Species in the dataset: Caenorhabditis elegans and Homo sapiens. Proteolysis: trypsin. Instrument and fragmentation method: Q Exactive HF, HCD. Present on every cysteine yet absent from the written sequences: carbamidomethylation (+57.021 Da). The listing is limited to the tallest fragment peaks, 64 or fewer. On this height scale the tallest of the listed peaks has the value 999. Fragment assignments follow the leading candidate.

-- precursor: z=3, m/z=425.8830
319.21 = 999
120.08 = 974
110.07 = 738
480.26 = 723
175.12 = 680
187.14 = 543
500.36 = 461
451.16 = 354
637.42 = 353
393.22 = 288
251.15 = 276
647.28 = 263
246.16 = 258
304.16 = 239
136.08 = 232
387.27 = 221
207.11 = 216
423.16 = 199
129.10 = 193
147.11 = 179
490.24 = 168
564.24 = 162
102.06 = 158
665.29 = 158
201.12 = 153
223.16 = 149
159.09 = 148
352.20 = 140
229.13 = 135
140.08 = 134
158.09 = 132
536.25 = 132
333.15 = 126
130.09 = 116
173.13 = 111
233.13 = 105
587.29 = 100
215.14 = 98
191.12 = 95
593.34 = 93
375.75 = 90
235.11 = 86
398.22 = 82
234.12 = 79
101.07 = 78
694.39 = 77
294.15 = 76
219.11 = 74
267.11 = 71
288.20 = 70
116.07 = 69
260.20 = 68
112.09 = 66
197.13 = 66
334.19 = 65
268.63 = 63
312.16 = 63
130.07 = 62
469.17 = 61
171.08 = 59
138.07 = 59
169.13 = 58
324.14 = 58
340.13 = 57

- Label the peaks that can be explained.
  y1 +R: 175.12
y2 +A: 246.16
y3 +F: 393.22
y4 +S: 480.26
y5 +I: 593.34
y6 +T: 694.39
b4: 469.17
y1-NH3: 158.09
y2-NH3: 229.13
b4-H2O: 451.16
b5-H2O: 564.24
b6-H2O: 665.29
b6-H2O²⁺: 333.15
a1: 102.06
internal-IS-CO: 173.13
internal-IT-CO: 187.14
internal-FA-CO: 191.12
internal-IS: 201.12
internal-SF-CO: 207.11
internal-IT: 215.14
internal-FA: 219.11
internal-HI-CO: 223.16
internal-SF: 235.11
internal-HI: 251.15
internal-HIT-H2O: 334.19
internal-SDH: 340.13
internal-HIT: 352.20
immonium H: 110.07
immonium R-NH3: 112.09
immonium F: 120.08

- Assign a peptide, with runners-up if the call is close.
  ESDHITISFAR (high, 99%)

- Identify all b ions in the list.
  b4.

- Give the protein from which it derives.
  Sodium-dependent multivitamin transporter (slc-5a12, Q23616, Caenorhabditis elegans), residues 325 to 335; number of other genes with the same peptide: 1.

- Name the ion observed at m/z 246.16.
  What appears at m/z 246.16 is y2, namely the last 2 residues (AR), charge 1+.